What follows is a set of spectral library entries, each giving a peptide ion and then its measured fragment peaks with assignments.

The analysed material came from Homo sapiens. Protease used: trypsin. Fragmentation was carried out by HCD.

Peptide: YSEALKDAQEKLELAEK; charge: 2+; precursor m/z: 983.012
101.071 / 6 "imm Q"
120.081 / 27
126.055 / 7
129.102 / 26 "y1-H2O+"
130.087 / 6 "y1-NH3+"
136.076 / 17 "imm Y"
138.055 / 15
147.113 / 16 "y1+"
168.066 / 8
175.119 / 13
201.087 / 6 "internal-EA"
204.087 / 14
222.021 / 5
222.035 / 5
223.108 / 5 "a2+"
233.093 / 4 "b2-H2O+"
233.165 / 7
242.187 / 5 "internal-LK"
243.134 / 6 "internal-LE"
246.157 / 5
248.161 / 5
251.103 / 13 "b2+"
258.145 / 13 "y2-H2O+"
267.149 / 17
276.155 / 13 "y2+"
288.119 / 16 "internal-SEA"
295.144 / 8
314.171 / 6 "internal-EAL"
317.194 / 7
347.193 / 27 "y3+"
362.135 / 14 "b3-H2O+"
380.145 / 15 "b3+"
389.220 / 6
395.231 / 5
401.203 / 9 "internal-SEAL"
410.171 / 22
423.189 / 5 "a4+"
433.170 / 6 "b4-H2O+"
451.182 / 32 "b4+"
460.277 / 22 "y4+"
513.315 / 100
533.267 / 15
536.272 / 14 "a5+"
546.255 / 8 "b5-H2O+"
563.319 / 37
564.269 / 11 "b5+"
589.319 / 13 "y5+"
628.342 / 6
684.395 / 5 "y6-H2O+"
701.381 / 14 "y12++"
702.402 / 12 "y6+"
742.347 / 6
753.382 / 5 "b13++"
757.923 / 11 "y13++"
777.860 / 9
791.407 / 13
793.443 / 19 "y14++"
807.387 / 18 "b7+"
809.921 / 6 "b14++"
830.500 / 8 "y7+"
835.376 / 8
845.438 / 7 "b15++"
845.940 / 8 "b15++ iso1"
857.963 / 9 "y15++"
878.425 / 10 "b8+"
891.460 / 4
901.481 / 7 "y16++"
906.430 / 19
909.417 / 5
909.961 / 8 "b16++"
910.463 / 12 "b16++ iso1"
918.973 / 5
919.462 / 6
959.539 / 9 "y8+"
974.015 / 24 "prec-H2O++"
1006.483 / 7 "b9+"
1087.600 / 6 "y9+"
1091.548 / 21
1126.616 / 5
1135.527 / 9 "b10+"
1158.636 / 20 "y10+"
1183.578 / 7
1206.574 / 20
1255.656 / 7 "y11-H2O+"
1263.628 / 5 "b11+"
1273.664 / 39 "y11+"
1283.628 / 5
1284.635 / 5
1369.627 / 10
1370.650 / 5
1376.721 / 5
1401.762 / 24 "y12+"
1430.619 / 6
1451.579 / 12
1483.698 / 5
1484.684 / 7
1505.753 / 8 "b13+"
1514.852 / 7 "y13+"
1618.837 / 8 "b14+"
1689.875 / 5 "b15+"
Certainty: confident